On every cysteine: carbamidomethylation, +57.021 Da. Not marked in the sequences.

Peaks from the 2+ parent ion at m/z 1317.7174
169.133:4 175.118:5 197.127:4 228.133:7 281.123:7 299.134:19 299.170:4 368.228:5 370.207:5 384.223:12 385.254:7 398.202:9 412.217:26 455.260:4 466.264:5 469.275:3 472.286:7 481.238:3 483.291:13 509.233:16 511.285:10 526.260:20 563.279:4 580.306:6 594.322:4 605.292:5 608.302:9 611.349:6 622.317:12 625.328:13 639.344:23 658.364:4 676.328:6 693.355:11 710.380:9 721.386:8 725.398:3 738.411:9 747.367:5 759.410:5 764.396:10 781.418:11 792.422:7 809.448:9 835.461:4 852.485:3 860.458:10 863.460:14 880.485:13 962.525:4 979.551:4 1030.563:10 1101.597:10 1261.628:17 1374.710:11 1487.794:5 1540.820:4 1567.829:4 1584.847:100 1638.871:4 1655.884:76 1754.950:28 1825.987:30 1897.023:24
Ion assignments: y(14) at 1584.847 | y(15) at 1655.884 | y(17) at 1825.987 | y(16) at 1754.950 | PSNL internal at 412.217 | y(18) at 1897.023 | PSNLNL internal at 639.344 | PSNLN internal at 526.260 | PSN internal at 299.134 | y(11) at 1261.628 | b(9)-NH3 at 863.460 | b(6) at 625.328 | b(9) at 880.485 | a(5) at 483.291 | y(12) at 1374.710 | y(7) at 860.458 | y(10) at 1101.597 | y(9) at 1030.563 | b(5) at 511.285 | b(4) at 398.202 | b(7) at 738.411 | b(6)-NH3 at 608.302 | b(8) at 809.448 | b(7)-NH3 at 721.386 | b(8)-NH3 at 792.422 | NL internal at 228.133 | y(3) at 385.254 | y(4) at 472.286 | PSN-H2O internal at 281.123 | y(6) at 759.410 | y(1) at 175.118 | a(4) at 370.207 | y(3)-NH3 at 368.228 | y(13) at 1487.794 | NLA internal at 299.170 | b(2) at 197.127 | b(10) at 979.551 | a(2) at 169.133 | y(4)-NH3 at 455.260 | y(14)-NH3 at 1567.829 | y(15)-NH3 at 1638.871 | y(5) at 658.364 | b(10)-NH3 at 962.525 | a(9) at 852.485
Leading candidate: VPSNLNLAAVAPLLCAGITTWSPLR
Match probability: 0.99
Chemical formula: C119H196N32O33S | Theoretical neutral mass: 2633.4363 Da | Mass error: -6.1 ppm | Cleavages seen: 20 of 24 | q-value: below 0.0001 | Protein: Alcohol dehydrogenase GroES domain protein (Fjoh_3293, A5FER6) | Position in protein: 147-171 | Measured neutral mass: 2633.420 Da

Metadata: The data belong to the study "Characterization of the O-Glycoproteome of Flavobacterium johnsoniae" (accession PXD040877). The material is from Flavobacterium johnsoniae UW101. Conditions of this sample: strain: UW101; material: soluble fraction; extract: SDS-PAGE gel bands, trypsin digest. Digestion enzyme: trypsin. Mass spectrometer: Orbitrap Fusion Lumos.